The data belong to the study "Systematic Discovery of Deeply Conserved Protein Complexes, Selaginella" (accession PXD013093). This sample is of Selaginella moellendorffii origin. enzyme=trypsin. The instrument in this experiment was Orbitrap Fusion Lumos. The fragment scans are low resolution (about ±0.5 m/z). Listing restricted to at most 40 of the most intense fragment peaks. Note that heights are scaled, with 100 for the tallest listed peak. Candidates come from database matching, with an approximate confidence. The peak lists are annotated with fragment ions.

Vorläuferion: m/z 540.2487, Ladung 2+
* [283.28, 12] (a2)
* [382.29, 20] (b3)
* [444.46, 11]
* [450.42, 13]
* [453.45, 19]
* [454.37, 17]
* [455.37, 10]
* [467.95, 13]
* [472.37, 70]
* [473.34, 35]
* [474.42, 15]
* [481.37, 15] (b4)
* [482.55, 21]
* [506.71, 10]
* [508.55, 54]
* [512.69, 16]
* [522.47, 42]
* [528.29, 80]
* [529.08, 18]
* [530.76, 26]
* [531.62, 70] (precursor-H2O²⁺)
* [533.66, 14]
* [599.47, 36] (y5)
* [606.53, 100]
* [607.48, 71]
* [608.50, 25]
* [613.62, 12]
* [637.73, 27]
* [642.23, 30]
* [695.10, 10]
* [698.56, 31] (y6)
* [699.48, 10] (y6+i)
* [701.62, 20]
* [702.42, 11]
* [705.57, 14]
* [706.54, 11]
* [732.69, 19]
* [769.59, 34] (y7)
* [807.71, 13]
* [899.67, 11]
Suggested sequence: M(+15.99)YAVYAAM(+15.99)K
P(correct): 90%
Could also be: -
Elemental formula: C48H74N10O14S2
Share of listed intensity explained: 21%